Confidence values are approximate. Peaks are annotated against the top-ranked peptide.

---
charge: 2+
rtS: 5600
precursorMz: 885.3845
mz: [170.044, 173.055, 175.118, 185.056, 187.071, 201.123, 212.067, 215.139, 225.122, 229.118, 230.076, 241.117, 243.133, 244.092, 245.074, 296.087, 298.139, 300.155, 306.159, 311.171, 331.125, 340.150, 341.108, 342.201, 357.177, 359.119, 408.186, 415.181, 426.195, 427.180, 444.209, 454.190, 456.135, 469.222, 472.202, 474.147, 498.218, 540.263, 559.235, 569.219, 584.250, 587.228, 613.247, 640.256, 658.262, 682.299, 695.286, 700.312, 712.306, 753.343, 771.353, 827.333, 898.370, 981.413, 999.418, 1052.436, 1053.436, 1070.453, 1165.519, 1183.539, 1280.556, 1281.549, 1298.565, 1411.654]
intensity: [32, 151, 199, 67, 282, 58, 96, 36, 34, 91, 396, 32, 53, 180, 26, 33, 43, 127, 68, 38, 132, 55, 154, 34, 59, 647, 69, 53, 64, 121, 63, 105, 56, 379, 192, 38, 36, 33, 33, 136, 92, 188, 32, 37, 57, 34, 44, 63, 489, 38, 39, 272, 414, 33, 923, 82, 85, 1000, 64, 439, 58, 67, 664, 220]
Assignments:
m/z 173.055: b2
m/z 175.118: y1
m/z 187.071: int(GE)
m/z 201.123: int(LD-CO)
m/z 212.067: b3-H2O
m/z 215.139: int(EL-CO)
m/z 225.122: int(EL-H2O)
m/z 229.118: int(LD)
m/z 230.076: b3
m/z 243.133: int(EL)
m/z 244.092: int(DQ)
m/z 300.155: int(GEL)
m/z 306.159: y2
m/z 331.125: a4
m/z 341.108: b4-H2O
m/z 342.201: int(LDL)
m/z 357.177: int(GGEL)
m/z 359.119: b4
m/z 415.181: int(GELD)
m/z 444.209: a5
m/z 454.190: b5-H2O
m/z 469.222: y3
m/z 472.202: b5
m/z 559.235: a6
m/z 569.219: b6-H2O
m/z 584.250: y4
m/z 587.228: b6
m/z 682.299: b7-H2O
m/z 695.286: y5-NH3
m/z 700.312: b7
m/z 712.306: y5
m/z 753.343: b8-H2O
m/z 771.353: b8
m/z 827.333: y6
m/z 898.370: y7
m/z 981.413: y8-H2O
m/z 999.418: y8
m/z 1052.436: y9-H2O
m/z 1053.436: y9-NH3
m/z 1070.453: y9
m/z 1165.519: y10-H2O
m/z 1183.539: y10
m/z 1280.556: y11-H2O
m/z 1281.549: y11-NH3
m/z 1298.565: y11
m/z 1411.654: y12
Peptide matches:
1) DGGELDLATADQDYMR	0.99
Formula: C72H112N20O30S; Calculated monoisotopic mass: 1768.7574 Da; Precursor error: -1.7 ppm; Explained intensity: 91%; Cleavages seen: 14 of 15; From protein: Glutathione import ATP-binding protein GsiA (SPO2813, Q5LPN5); Protein's organism: Ruegeria pomeroyi; Neutral mass: 1768.754 Da; Residues the ladder does not order: D1-G2

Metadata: The study's record names Alteromonas macleodii and Ruegeria pomeroyi DSS-3. Conditions of this sample: strain: DSS-3; material: cells; medium: acetate. The peptides result from digestion with trypsin. Instrument | Orbitrap Fusion.